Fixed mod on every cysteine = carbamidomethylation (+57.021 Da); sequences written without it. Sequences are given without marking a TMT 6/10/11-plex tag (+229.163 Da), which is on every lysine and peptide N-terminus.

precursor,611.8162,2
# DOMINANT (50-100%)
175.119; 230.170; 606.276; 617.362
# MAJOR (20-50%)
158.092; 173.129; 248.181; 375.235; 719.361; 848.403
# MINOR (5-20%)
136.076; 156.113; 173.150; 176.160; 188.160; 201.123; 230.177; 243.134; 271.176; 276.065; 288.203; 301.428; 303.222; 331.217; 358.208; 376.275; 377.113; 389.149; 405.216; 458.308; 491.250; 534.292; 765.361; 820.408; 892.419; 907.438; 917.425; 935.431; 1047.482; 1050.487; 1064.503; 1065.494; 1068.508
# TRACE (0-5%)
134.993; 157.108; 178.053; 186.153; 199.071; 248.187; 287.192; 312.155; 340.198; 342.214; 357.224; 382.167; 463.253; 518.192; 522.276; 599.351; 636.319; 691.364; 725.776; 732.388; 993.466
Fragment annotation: 175.119 is y1 +R, 288.203 is y2 +I, 375.235 is y3 +S, 617.362 is y5 +LE, 732.388 is y6 +D, 491.250 is b2 +M[Oxidation]N, 606.276 is b3 +D, 719.361 is b4 +L, 848.403 is b5 +E, 935.431 is b6 +S, 157.108 is y1-18, 158.092 is y1-17, 271.176 is y2-17, 357.224 is y3-18, 358.208 is y3-17, 599.351 is y5-18, 917.425 is b6-18, 463.253 is a2, 691.364 is a4, 820.408 is a5, 907.438 is a6, 173.129 is SI-28 internal, 201.123 is SI internal, 243.134 is LE internal, 230.170 is whole tag
Best hit: M[Oxidation]NDLESIR
Confidence: 40%
Other possibilities: M[Oxidation]NDLSEIR (35%); something unlisted (25%)
The peaks leave doubt about the order of one residue pair.

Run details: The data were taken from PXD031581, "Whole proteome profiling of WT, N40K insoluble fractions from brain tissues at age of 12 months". The material is from Mus musculus. Sample conditions: run type: fraction series; material: hippocampus; time: 12 months of age; extract: RIPA-insoluble fraction (8 M urea, 2% SDS); tmt mix: wild type and N40K transgenic; fraction: 29. The digestion used trypsin. The peptide ions were fragmented by HCD; the mass spectrometer was Q Exactive HF.